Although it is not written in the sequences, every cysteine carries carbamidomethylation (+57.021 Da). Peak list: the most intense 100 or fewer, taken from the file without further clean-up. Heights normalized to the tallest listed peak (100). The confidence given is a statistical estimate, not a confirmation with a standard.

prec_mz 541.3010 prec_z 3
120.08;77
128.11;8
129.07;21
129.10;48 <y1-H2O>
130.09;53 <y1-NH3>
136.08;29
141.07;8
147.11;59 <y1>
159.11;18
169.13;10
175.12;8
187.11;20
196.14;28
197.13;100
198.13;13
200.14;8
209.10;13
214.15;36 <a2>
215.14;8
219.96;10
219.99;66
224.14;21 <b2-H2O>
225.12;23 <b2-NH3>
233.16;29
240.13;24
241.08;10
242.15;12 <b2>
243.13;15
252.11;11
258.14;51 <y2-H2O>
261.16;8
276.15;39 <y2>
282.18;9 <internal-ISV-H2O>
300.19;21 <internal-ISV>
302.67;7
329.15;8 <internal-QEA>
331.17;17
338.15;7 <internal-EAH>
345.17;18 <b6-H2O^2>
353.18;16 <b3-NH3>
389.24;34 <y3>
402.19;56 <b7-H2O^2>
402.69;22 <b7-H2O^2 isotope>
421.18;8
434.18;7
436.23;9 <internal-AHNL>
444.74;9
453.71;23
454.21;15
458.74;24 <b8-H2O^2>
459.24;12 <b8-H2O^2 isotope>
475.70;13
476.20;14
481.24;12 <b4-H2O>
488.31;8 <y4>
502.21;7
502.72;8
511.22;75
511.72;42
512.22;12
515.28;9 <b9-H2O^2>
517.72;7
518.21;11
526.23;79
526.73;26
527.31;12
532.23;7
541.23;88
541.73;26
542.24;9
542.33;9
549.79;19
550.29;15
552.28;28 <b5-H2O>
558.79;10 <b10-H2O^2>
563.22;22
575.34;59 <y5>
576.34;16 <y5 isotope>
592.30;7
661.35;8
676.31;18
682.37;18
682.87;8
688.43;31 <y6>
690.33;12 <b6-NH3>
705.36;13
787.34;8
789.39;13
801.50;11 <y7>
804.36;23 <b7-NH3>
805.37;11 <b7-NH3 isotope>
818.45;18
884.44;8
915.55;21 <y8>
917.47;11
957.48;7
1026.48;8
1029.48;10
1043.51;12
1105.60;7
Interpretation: QLQEAHNLISVLEK
Confidence: 0.99
PTMs: none | Precursor error: -1.4 ppm | Bond coverage: 9 of 13 | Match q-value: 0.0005 | Residues whose order the peaks leave open: Q1-L2, Q3-H6

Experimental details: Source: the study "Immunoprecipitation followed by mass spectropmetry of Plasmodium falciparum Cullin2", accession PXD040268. The sample under study is from Plasmodium falciparum 3D7. Experimental condition: material: asexual blood-stage parasites (saponin-isolated); genotype: PfCullin-2-cDDHA knock-in (HA-tagged); treatment: bait PfCullin-2-HA; extract: anti-HA immunoprecipitate. Proteins were subjected to digestion with trypsin. Mass spectrometer Q Exactive HF, fragmentation HCD.